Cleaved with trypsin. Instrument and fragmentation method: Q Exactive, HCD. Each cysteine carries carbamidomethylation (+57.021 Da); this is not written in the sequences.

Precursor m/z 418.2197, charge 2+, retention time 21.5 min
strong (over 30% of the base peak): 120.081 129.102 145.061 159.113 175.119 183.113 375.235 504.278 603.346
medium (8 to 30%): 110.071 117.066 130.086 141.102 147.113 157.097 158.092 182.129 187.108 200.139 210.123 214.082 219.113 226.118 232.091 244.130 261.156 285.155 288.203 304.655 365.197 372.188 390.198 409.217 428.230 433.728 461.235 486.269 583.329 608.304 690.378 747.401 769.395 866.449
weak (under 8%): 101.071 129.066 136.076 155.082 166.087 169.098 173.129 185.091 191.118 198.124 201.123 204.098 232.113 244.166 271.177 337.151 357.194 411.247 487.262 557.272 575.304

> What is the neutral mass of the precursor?
By the relation M = (m/z − 1.00728) × 2, M is 834.425 Da.

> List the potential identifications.
QVFAENK (very strong, 99%)

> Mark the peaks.
101.071  a1
120.081  F immonium
129.102  y1-H2O
130.086  y1-NH3
147.113  y1
200.139  a2
210.123  b2-H2O
244.130  y2-NH3
261.156  y2
304.655  y5^2
357.194  b3-H2O
372.188  y3-H2O
390.198  y3
409.217  precursor-H2O^2
428.230  b4-H2O
461.235  y4
557.272  b5-H2O
608.304  y5
Apparently also in the isolation window: SPTTPGETAHVR, charge 3, m/z 418.22; its peaks: y1 175.119, b2 185.091, y3 411.247, y5 583.329, y7 769.395, y8 866.449